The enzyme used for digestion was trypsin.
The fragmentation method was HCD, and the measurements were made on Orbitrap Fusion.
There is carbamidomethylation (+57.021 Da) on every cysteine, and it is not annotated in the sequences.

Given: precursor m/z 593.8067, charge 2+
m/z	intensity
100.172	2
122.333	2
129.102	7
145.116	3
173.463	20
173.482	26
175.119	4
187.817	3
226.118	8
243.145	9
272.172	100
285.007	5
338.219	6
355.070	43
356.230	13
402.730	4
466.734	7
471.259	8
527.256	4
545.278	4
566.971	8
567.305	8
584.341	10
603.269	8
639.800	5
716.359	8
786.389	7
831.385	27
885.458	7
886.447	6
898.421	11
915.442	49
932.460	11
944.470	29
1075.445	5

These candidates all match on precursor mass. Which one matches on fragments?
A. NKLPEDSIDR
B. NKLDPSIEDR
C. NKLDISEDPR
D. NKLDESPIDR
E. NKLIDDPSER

NKLDISEDPR (C).

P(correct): 99%
Peak identities:
mz,ion
272.17,y2
915.44,b8
944.47,y8
831.39,y7
356.23,b3
898.42,b8-NH3
584.34,b5
243.15,b2
226.12,b2-NH3
471.26,b4
716.36,y6
603.27,y5
338.22,b3-H2O
175.12,y1